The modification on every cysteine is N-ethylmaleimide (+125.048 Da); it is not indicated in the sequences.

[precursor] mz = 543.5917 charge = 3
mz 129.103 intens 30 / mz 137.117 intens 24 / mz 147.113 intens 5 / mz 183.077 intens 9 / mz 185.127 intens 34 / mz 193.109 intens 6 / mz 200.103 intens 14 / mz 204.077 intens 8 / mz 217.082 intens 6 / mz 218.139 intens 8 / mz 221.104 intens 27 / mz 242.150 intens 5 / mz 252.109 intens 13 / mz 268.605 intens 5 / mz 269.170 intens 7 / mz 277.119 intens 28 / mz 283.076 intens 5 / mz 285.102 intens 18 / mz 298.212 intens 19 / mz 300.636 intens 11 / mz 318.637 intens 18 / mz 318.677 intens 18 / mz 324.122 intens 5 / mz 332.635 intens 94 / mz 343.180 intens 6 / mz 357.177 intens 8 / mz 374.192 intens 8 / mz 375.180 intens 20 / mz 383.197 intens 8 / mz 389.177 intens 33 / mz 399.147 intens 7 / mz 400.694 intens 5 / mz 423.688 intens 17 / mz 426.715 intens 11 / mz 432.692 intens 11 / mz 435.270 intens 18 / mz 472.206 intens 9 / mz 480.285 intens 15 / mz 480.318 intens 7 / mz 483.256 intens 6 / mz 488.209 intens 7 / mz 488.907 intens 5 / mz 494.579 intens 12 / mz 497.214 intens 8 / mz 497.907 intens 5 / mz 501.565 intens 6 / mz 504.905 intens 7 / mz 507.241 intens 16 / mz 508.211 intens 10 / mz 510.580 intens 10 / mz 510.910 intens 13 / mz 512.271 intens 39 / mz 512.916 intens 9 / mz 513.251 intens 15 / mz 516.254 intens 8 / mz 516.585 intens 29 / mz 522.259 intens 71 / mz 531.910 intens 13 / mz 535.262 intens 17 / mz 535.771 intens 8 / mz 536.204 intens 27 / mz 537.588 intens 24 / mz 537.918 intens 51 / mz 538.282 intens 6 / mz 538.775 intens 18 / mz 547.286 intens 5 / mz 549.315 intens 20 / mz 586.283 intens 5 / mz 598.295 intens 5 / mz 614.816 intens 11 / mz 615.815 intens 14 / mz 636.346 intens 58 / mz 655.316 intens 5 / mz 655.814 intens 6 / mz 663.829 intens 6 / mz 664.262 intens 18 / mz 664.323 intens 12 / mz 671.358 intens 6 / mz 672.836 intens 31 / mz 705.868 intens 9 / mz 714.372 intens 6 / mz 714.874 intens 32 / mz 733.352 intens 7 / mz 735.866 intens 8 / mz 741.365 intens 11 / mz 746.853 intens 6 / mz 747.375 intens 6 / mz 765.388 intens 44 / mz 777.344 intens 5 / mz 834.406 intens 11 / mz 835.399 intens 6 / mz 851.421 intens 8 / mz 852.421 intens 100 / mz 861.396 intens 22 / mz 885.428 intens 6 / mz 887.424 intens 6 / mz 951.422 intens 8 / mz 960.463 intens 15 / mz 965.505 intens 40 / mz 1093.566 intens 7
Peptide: M[Oxidation]HNHQLSESNHLR[Label:13C(6)15N(4)] (confidence 99%)
Modifications: oxidation on M1 and a heavy SILAC label on R13; Calculated monoisotopic mass: 1627.7513 Da; Precursor mass error: +1.2 ppm; Bonds covered: 12 of 12; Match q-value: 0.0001; Protein match: Hephaestus, isoform Y (heph, A0A0B4K6W9); Residues the ladder does not order: none
Peak labels: 852.42 is y7, 332.64 is b5(2+), 522.26 is precursor-CH4SO(3+), 636.35 is y5, 537.92 is precursor-NH3(3+), 765.39 is y6, 965.51 is y8, 185.13 is y1, 389.18 is b6(2+), 672.84 is y11(2+), 536.20 is b4, 221.10 is b2-CH4SO, 537.59 is precursor-H2O(3+), 549.32 is y4, 298.21 is y2, 318.68 is y5(2+), 664.26 is b5, 435.27 is y3, 285.10 is b2, 538.78 is y9-NH3(2+), 423.69 is b7-H2O(2+), 615.82 is y10(2+), 252.11 is int HN, 494.58 is y12(3+), 664.32 is y11-NH3(2+), 834.41 is y7-H2O, 432.69 is b7(2+), 741.37 is y12(2+), 426.72 is y7(2+), 508.21 is a4, 472.21 is b4-CH4SO, 374.19 is y6-H2O(2+), 383.20 is y6(2+), 218.14 is y3(2+), 497.21 is b8(2+), 1093.57 is y9, 488.21 is b8-H2O(2+), 399.15 is b3, 217.08 is int SE, 747.38 is y6-H2O, 538.28 is y9-H2O(2+), 483.26 is y8(2+), 835.40 is y7-NH3, 663.83 is y11-H2O(2+), 268.61 is b4(2+), 777.34 is b6, 547.29 is y9(2+), 324.12 is b5-NH3(2+), 242.15 is int QL

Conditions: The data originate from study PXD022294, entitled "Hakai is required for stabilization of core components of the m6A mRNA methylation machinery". The origin of the sample is Drosophila melanogaster. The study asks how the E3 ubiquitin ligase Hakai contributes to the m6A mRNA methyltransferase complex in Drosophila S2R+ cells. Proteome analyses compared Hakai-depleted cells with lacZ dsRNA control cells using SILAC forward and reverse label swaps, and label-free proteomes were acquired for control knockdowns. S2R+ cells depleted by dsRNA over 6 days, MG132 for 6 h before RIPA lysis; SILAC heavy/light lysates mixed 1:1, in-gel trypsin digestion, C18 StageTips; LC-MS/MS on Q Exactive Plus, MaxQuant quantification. Conditions of this sample: strain: S2R+; material: cells; silac mix: Hakai knockdown (heavy) vs lacZ control knockdown (light), forward. Protease: trypsin. MS2 spectra: HCD, acquired on Q Exactive Plus.